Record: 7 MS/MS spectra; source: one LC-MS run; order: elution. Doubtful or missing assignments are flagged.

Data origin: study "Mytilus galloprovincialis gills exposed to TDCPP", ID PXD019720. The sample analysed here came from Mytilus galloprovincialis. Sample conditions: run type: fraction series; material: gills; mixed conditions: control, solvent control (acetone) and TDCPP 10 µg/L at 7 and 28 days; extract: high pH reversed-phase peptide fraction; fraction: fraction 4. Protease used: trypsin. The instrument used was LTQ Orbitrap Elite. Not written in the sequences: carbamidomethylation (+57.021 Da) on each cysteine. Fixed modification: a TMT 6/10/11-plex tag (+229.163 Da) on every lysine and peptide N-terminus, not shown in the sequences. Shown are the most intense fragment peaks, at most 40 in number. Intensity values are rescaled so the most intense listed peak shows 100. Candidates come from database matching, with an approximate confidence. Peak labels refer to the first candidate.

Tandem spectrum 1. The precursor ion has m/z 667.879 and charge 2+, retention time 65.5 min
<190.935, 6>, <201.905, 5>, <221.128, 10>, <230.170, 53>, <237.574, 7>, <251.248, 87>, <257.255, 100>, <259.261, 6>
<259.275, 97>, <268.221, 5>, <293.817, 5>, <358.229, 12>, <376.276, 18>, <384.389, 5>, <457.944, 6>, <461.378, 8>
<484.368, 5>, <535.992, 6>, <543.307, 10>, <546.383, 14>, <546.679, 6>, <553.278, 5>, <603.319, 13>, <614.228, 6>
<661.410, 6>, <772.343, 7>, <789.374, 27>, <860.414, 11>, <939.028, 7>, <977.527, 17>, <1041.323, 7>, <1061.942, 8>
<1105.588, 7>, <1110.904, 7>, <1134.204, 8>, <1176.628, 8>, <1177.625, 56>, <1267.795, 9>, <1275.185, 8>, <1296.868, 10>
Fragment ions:
* 376.276 = y1
* 546.383 = y3
* 661.410 = y4
* 977.527 = y7
* 358.229 = b1
* 543.307 = b3
* 789.374 = b5
* 860.414 = b6
* 772.343 = b5-NH3
* 230.170 = tag ion
Peptide call: QGQMDAVK
Reliability: highly likely
Next best: none found
Share of listed intensity explained: 25%
Cleavages seen: 6 of 7
Precursor neutral mass: 1333.743 Da

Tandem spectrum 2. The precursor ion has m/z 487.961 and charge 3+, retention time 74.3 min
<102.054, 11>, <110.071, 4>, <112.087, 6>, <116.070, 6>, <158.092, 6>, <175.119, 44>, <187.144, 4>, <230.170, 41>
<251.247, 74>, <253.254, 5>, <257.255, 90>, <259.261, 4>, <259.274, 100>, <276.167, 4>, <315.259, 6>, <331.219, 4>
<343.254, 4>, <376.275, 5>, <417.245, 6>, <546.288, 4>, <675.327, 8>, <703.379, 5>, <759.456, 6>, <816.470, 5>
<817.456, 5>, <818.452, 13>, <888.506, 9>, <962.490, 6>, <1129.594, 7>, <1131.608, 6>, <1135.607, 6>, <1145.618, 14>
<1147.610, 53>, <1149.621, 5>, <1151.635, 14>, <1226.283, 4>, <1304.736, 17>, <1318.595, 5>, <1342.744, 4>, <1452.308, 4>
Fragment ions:
* 175.119 = y1
* 417.245 = y3
* 546.288 = y4
* 675.327 = y5
* 343.254 = b1
* 158.092 = y1-NH3
* 315.259 = a1
* 102.054 = immonium E
* 112.087 = immonium R-NH3
* 230.170 = tag ion
Peptide call: LSKEEIER
Reliability: highly likely
Next best: none found
Share of listed intensity explained: 22%
Cleavages seen: 5 of 7
Precursor neutral mass: 1460.861 Da

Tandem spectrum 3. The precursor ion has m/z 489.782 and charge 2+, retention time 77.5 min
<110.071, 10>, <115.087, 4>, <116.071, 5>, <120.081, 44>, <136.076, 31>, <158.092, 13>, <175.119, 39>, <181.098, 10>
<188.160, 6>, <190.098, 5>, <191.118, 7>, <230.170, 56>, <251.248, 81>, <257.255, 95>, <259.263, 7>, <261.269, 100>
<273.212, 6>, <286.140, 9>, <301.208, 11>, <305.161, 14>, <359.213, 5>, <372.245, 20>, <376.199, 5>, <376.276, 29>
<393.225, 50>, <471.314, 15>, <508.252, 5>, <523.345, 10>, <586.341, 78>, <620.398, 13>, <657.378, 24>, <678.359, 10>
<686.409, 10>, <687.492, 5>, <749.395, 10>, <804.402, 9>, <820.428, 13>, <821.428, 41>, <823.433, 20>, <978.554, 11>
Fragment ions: no assignments
Peptide call: not identified
Precursor neutral mass: 977.549 Da

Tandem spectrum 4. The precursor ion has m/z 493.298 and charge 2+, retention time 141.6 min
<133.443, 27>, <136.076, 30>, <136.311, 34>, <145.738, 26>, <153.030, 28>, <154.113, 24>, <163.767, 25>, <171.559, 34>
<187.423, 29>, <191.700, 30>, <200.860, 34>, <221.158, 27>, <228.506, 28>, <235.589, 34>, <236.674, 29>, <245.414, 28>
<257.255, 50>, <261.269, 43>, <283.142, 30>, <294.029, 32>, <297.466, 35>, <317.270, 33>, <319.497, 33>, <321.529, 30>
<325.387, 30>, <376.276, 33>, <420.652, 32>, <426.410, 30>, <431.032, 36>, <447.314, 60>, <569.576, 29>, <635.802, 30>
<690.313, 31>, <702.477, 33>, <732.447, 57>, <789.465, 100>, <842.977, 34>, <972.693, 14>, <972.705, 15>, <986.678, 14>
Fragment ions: no assignments
Peptide call: no confident match
Precursor neutral mass: 984.581 Da

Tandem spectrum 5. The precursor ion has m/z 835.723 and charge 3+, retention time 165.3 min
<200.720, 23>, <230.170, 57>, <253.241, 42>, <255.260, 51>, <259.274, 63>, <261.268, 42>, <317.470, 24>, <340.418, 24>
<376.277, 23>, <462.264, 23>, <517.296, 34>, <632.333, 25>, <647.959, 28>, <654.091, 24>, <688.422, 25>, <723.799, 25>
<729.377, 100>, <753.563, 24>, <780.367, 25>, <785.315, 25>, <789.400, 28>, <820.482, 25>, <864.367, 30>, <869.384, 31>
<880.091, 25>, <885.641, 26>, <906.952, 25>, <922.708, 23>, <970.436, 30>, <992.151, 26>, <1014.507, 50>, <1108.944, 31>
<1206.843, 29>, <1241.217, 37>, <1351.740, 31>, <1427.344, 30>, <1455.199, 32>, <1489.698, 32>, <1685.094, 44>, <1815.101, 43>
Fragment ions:
* 869.384 = y7
* 970.436 = y8
* 517.296 = b2
* 729.377 = b4
* 1014.507 = b7
* 230.170 = tag ion
Peptide call: WTPDLDGAASEYTQAATCYR
Reliability: highly likely
Next best: none found
Share of listed intensity explained: 23%
Cleavages seen: 5 of 19
Precursor neutral mass: 2504.147 Da

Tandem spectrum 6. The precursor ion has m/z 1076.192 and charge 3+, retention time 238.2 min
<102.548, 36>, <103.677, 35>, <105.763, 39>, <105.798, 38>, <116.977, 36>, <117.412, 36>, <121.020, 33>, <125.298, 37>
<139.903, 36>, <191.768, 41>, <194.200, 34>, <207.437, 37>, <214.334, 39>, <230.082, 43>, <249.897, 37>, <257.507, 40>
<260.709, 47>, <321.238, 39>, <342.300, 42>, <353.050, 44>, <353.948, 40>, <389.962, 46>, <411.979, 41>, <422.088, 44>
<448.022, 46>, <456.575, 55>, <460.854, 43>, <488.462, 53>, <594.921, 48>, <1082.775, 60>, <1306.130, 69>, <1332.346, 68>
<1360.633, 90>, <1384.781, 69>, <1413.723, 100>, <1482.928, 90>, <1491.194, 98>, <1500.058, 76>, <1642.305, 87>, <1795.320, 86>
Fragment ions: no assignments
Peptide call: no confident match
Precursor neutral mass: 3225.554 Da

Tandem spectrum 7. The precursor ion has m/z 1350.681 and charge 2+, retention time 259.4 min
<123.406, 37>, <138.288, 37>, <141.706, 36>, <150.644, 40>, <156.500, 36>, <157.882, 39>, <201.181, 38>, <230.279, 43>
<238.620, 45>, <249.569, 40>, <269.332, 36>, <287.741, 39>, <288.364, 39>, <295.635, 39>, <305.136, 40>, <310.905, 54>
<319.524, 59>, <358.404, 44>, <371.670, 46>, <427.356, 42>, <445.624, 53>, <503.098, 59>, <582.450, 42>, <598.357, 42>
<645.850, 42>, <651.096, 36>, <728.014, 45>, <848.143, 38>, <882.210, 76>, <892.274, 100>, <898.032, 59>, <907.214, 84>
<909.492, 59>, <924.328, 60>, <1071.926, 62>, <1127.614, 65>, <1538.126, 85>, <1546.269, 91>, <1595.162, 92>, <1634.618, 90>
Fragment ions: no assignments
Peptide call: unassigned
Precursor neutral mass: 2699.347 Da